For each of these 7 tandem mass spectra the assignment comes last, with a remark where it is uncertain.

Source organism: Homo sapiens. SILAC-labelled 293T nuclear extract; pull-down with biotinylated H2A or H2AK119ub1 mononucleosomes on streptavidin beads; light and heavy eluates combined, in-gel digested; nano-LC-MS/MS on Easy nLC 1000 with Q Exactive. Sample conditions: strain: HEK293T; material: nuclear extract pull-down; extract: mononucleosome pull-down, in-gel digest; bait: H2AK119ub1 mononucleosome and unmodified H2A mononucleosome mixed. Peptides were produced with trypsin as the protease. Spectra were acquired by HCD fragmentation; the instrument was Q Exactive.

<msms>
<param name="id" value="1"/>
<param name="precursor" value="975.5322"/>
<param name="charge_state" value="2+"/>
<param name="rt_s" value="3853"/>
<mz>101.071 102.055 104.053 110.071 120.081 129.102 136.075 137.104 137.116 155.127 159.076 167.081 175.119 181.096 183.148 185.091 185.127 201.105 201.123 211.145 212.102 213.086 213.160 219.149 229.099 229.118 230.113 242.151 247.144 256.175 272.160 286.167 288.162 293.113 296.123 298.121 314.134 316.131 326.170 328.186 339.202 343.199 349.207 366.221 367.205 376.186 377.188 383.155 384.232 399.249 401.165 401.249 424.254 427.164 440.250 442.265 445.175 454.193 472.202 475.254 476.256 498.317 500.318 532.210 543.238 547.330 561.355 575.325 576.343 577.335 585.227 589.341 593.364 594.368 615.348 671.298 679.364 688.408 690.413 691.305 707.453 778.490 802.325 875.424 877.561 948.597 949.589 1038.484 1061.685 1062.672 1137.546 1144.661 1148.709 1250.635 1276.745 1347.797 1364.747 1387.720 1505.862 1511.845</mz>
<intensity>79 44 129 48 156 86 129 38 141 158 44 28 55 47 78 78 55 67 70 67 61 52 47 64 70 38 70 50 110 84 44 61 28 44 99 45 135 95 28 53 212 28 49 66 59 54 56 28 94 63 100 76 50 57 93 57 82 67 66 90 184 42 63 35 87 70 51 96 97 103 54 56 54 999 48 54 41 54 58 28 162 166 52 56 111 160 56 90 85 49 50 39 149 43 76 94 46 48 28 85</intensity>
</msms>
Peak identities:
- y1+, 155.127
- y2+, 256.175
- y3+, 384.232
- y5+, 594.368
- y6+, 707.453
- y7+, 778.490
- y8+, 877.561
- y9+, 948.597
- y10+, 1061.685
- y11+, 1148.709
- y13+, 1347.797
- y15+, 1505.862
- b2+, 229.099
- b3+, 316.131
- b4+, 445.175
- b5+, 532.210
- b8+, 802.325
- y1-H2O+, 137.116
- y3-H2O+, 366.221
- y3-NH3+, 367.205
- y5-NH3+, 577.335
- b3-H2O+, 298.121
- b4-H2O+, 427.164
- b6-H2O+, 585.227
- a2+, 201.105
- internal-SAA-H2O, 212.102
- internal-SAA, 230.113
- internal-AVA, 242.151
- internal-SLA, 272.160
- internal-PSE-H2O, 296.123
- internal-PSE, 314.134
- internal-PLQ, 339.202
- internal-LQT, 343.199
- internal-PSES, 401.165
- internal-PLQT, 440.250
- internal-PSESA, 472.202
- internal-PSESAA, 543.238
- immonium Q, 101.071
- immonium E, 102.055
- immonium M, 104.053
Best hit: MPSESAAQSLAVALPLQTK[+8.0142]
Chance of being right: 90%

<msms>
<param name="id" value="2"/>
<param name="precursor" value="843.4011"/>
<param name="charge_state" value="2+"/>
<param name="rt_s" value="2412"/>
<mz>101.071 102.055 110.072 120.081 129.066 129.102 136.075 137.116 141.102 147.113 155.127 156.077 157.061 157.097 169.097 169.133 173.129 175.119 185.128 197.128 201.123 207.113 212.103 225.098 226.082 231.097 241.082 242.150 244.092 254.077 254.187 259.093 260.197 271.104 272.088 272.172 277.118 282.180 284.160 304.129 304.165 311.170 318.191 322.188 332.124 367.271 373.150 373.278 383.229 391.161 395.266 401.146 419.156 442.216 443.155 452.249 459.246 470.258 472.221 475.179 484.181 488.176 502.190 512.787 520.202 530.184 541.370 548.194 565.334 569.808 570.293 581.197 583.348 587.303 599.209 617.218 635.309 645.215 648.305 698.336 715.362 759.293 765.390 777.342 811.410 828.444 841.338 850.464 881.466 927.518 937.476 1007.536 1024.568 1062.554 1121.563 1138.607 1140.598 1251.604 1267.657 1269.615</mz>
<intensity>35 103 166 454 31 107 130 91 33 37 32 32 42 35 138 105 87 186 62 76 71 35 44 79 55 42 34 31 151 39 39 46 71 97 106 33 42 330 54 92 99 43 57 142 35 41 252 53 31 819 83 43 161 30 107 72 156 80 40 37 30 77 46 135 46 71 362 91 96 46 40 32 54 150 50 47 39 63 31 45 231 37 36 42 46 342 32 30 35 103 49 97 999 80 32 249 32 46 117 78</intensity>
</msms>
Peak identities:
- y1+, 175.119
- y2+, 322.188
- y3+, 459.246
- y4+, 587.303
- y5+, 715.362
- y6+, 828.444
- y7+, 927.518
- y8+, 1024.568
- y8++, 512.787
- y9+, 1138.607
- y9++, 569.808
- y10+, 1267.657
- b3+, 272.088
- b4+, 419.156
- b5+, 548.194
- b7+, 759.293
- y3-NH3+, 442.216
- y5-NH3+, 698.336
- y8-NH3+, 1007.536
- b3-H2O+, 254.077
- b4-H2O+, 401.146
- b5-H2O+, 530.184
- b6-NH3+, 645.215
- b8-NH3+, 841.338
- a2+, 157.061
- a3+, 244.092
- a4+, 391.161
- a5+, 520.202
- internal-PV-CO, 169.133
- internal-PV, 197.128
- internal-NP, 212.103
- internal-LQ, 242.150
- internal-FE, 277.118
- internal-NPV, 311.170
- internal-D[-18.0106]SF, 332.124
- immonium Q, 101.071
- immonium E, 102.055
- immonium H, 110.072
- immonium F, 120.081
Best hit: SD[-18.0106]SFENPVLQQHFR
Chance of being right: 40%
Alternative assignments: S[-18.0106]DSFENPVLQQHFR (confidence 25%); SDS[-18.0106]FENPVLQQHFR (confidence 25%)
Same sequence; the site is what is uncertain.

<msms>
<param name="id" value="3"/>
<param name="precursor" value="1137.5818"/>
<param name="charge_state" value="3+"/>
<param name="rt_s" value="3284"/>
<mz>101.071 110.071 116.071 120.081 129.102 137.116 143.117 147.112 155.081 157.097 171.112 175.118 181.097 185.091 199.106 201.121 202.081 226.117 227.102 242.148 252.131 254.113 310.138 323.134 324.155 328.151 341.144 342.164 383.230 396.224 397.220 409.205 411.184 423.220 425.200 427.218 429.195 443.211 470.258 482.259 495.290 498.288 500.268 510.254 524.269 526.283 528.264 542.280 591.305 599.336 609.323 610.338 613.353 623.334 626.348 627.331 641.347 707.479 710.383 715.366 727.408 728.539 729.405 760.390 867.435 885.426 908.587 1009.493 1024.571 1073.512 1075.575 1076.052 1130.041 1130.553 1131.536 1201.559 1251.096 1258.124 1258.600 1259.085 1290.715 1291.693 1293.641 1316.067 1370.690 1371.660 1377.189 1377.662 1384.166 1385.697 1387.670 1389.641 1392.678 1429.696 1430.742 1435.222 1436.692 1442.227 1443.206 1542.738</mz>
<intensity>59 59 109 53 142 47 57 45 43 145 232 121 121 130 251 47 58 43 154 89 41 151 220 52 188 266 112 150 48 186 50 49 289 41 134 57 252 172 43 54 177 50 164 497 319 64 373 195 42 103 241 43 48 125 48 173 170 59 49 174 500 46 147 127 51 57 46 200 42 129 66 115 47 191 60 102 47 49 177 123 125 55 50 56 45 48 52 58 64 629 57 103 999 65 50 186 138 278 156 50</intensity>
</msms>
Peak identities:
- y1+, 175.118
- y7+, 760.390
- y13++, 715.366
- y19++, 1009.493
- y20++, 1073.512
- y21++, 1130.041
- y23++, 1258.124
- y24++, 1293.641
- y26++, 1392.678
- y27++, 1442.227
- b2+, 199.106
- b3+, 328.151
- b4+, 429.195
- b5+, 528.264
- b6+, 627.331
- y26-NH3++, 1384.166
- b2-H2O+, 181.097
- b3-H2O+, 310.138
- b4-H2O+, 411.184
- b5-H2O+, 510.254
- b6-H2O+, 609.323
- a2+, 171.112
- a5+, 500.268
- a6+, 599.336
- internal-PETV, 427.218
- internal-E[+14.0157]LQP, 482.259
- internal-LE[+14.0157]LQ, 498.288
- internal-PETVV, 526.283
- internal-PETVVP, 623.334
- immonium Q, 101.071
Best hit: TPETVVPTALE[+14.0157]LQPSTSTDRPVTSEPTSQATR
Chance of being right: 35%

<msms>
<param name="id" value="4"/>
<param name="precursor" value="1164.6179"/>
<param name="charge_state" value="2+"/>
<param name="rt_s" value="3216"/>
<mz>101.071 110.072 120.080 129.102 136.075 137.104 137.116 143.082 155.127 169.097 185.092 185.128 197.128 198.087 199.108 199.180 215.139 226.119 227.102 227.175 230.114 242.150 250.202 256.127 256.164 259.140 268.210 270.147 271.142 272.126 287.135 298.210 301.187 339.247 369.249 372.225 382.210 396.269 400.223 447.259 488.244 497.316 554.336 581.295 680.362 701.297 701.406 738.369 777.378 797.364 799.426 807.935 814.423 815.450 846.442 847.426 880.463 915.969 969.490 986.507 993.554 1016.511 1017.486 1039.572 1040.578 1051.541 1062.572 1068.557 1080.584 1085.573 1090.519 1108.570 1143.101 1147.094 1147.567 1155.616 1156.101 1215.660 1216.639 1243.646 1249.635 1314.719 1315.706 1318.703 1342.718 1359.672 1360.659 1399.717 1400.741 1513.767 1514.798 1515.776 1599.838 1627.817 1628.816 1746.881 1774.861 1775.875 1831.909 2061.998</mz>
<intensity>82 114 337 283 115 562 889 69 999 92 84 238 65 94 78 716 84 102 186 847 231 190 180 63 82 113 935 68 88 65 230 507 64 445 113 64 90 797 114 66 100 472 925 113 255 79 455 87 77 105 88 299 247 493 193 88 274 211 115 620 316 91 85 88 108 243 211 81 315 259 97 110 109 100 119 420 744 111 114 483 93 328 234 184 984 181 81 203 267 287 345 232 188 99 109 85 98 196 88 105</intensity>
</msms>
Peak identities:
- y1+, 155.127
- y2+, 268.210
- y3+, 339.247
- y4+, 396.269
- y5+, 497.316
- y6+, 554.336
- y7+, 701.406
- y8+, 815.450
- y10+, 986.507
- y11+, 1085.573
- y15++, 807.935
- y17++, 915.969
- y20++, 1051.541
- b2+, 227.175
- b3+, 298.210
- b4+, 369.249
- b8+, 880.463
- b9+, 993.554
- b10+, 1080.584
- b11+, 1243.646
- b12+, 1342.718
- b14+, 1513.767
- b15+, 1627.817
- b15++, 814.423
- b17+, 1831.909
- y1-H2O+, 137.116
- y2-H2O+, 250.202
- y10-NH3+, 969.490
- y11-NH3+, 1068.557
- y15-NH3++, 799.426
- b10-H2O+, 1062.572
- a2+, 199.180
- a11+, 1215.660
- a12+, 1314.719
- a15+, 1599.838
- precursor-H2O++, 1155.616
- precursor-NH3++, 1156.101
- internal-AA, 143.082
- internal-LA, 185.128
- internal-TGA, 230.114
- internal-GAL, 242.150
- internal-LAA, 256.164
- internal-GTGA, 287.135
- immonium F, 120.080
- immonium Y, 136.075
- b15+ iso1, 1628.816
Best hit: ILAAETDR[+10.0083]LSYVGNNFGTGALK[+8.0142]
Chance of being right: 99%

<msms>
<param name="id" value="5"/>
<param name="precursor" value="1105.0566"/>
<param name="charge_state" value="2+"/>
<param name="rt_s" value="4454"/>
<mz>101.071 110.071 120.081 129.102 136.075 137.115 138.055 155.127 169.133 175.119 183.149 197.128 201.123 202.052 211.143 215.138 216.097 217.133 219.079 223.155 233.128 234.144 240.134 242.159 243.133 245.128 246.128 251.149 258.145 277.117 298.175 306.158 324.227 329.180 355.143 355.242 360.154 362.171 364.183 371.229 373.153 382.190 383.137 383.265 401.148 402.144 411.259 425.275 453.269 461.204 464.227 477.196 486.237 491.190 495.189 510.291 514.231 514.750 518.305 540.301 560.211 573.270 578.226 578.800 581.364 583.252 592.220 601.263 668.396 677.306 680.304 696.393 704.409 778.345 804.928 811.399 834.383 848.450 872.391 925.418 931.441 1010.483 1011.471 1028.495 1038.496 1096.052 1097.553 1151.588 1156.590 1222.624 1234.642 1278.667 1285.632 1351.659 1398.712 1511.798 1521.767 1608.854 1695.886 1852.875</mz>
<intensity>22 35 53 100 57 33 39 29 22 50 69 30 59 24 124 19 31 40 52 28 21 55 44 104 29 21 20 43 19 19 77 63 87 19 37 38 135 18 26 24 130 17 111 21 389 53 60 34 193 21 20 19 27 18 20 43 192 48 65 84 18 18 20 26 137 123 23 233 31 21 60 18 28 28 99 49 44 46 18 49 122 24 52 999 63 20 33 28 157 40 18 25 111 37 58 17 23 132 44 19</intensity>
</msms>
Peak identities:
- y1+, 175.119
- y2+, 306.158
- y4+, 464.227
- y7+, 834.383
- y8+, 931.441
- y9+, 1028.495
- y10+, 1156.590
- y10++, 578.800
- y11+, 1285.632
- y12+, 1398.712
- y13+, 1511.798
- y14+, 1608.854
- y14++, 804.928
- y15+, 1695.886
- y15++, 848.450
- b4+, 401.148
- b5+, 514.231
- b6+, 601.263
- b8+, 811.399
- b12+, 1278.667
- y9-H2O+, 1010.483
- y9-NH3+, 1011.471
- b4-H2O+, 383.137
- b6-H2O+, 583.252
- b7-H2O+, 680.304
- a4+, 373.153
- a5+, 486.237
- a6+, 573.270
- precursor-H2O++, 1096.052
- internal-PL-CO, 183.149
- internal-SL, 201.123
- internal-PL, 211.143
- internal-LE-CO, 215.138
- internal-EK-H2O, 240.134
- internal-LE, 243.133
- internal-EK, 258.145
- internal-LSP, 298.175
- internal-PLL, 324.227
- internal-LEK, 371.229
- internal-LLSP, 411.259
- internal-PLLE, 453.269
- internal-PLLEK, 581.364
Best hit: C[+39.9949]GSLLSPLLEKPPPSWSAMR
Chance of being right: 70%

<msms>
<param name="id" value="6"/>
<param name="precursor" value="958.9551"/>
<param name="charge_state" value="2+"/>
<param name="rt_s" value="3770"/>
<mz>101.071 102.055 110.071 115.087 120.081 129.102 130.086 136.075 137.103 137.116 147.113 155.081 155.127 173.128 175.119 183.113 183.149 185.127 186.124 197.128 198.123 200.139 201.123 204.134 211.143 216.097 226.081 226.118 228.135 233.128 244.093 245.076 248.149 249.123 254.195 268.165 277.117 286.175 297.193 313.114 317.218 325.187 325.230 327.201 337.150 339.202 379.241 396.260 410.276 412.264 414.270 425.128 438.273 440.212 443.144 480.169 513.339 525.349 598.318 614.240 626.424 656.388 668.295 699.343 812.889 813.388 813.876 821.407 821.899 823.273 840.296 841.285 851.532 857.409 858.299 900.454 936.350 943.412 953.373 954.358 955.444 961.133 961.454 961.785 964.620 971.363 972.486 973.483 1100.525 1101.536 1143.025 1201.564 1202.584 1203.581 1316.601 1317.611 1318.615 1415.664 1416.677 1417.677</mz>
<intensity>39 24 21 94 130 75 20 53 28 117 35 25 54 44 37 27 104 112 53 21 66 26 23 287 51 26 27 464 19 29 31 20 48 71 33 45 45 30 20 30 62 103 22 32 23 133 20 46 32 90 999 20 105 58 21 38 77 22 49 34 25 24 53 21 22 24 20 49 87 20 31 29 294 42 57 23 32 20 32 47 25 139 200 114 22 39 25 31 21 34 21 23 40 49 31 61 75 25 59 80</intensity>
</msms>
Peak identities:
- y1+, 155.127
- y2+, 254.195
- y3+, 325.230
- y4+, 412.264
- y5+, 525.349
- y6+, 656.388
- y8+, 900.454
- y10+, 1100.525
- y11+, 1201.564
- y12+, 1316.601
- y13+, 1415.664
- b2+, 277.117
- y1-H2O+, 137.116
- y13-H2O++, 699.343
- a2+, 249.123
- immonium Q, 101.071
- immonium E, 102.055
- immonium F, 120.081
Best hit: FEPQVDTEAEDMISAVK[+8.0142]
Chance of being right: 90%

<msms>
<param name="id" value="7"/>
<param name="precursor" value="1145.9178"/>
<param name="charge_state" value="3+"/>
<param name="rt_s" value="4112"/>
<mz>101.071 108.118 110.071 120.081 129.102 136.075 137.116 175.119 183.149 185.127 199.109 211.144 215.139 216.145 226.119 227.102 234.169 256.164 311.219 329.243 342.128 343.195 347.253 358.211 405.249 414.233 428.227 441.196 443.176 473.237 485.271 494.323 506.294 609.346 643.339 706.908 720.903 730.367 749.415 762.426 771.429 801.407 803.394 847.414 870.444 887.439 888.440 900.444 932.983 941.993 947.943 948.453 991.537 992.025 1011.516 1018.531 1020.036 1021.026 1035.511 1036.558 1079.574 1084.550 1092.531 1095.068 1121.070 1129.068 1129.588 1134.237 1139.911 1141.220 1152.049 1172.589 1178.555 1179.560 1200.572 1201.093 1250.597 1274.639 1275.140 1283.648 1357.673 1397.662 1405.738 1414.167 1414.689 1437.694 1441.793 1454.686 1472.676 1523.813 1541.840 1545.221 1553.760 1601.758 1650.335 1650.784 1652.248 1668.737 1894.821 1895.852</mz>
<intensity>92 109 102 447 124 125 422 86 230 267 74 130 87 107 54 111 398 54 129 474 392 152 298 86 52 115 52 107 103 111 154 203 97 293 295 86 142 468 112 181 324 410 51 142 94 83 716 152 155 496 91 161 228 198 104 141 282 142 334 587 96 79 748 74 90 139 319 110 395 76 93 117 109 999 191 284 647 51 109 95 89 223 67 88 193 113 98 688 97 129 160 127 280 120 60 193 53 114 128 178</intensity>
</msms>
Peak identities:
- y1+, 185.127
- y2+, 256.164
- y3+, 343.195
- y4+, 414.233
- y5+, 485.271
- y7+, 643.339
- y8+, 730.367
- y9+, 801.407
- y10+, 888.440
- y11+, 1035.511
- y12+, 1092.531
- y13+, 1179.560
- y14+, 1250.597
- y15+, 1397.662
- y16+, 1454.686
- y17+, 1553.760
- y20++, 947.943
- y24++, 1152.049
- y25++, 1200.572
- y26++, 1283.648
- y30++, 1545.221
- y31++, 1601.758
- y32++, 1650.335
- b2+, 234.169
- b3+, 347.253
- b4+, 494.323
- b5+, 609.346
- b7+, 870.444
- b8+, 1036.558
- b12++, 720.903
- b13+, 1541.840
- b13++, 771.429
- b16++, 941.993
- b17++, 991.537
- b18++, 1020.036
- b21++, 1172.589
- b23++, 1274.639
- y4-NH3++, 199.109
- y18-H2O+, 1650.784
- y26-NH3++, 1275.140
- b3-H2O+, 329.243
- b13-H2O++, 762.426
- b16-H2O++, 932.983
- b18-NH3++, 1011.516
- b19-H2O++, 1084.550
- precursor-H2O+++, 1139.911
- internal-PI-CO, 183.149
- internal-PI, 211.144
- internal-LT, 215.139
- internal-PE, 227.102
- internal-PED, 342.128
- internal-PIF, 358.211
- internal-PPPL, 405.249
- internal-NFR[+10.0083], 428.227
- internal-PEDV, 441.196
- internal-TPED, 443.176
- internal-PIFD, 473.237
- internal-PPPLT, 506.294
- immonium F, 120.081
Best hit: K[+8.0142]PIFDNFR[+10.0083]PPPLTPEDVGFASGFSASGTAASAR[+10.0083]
Chance of being right: 99%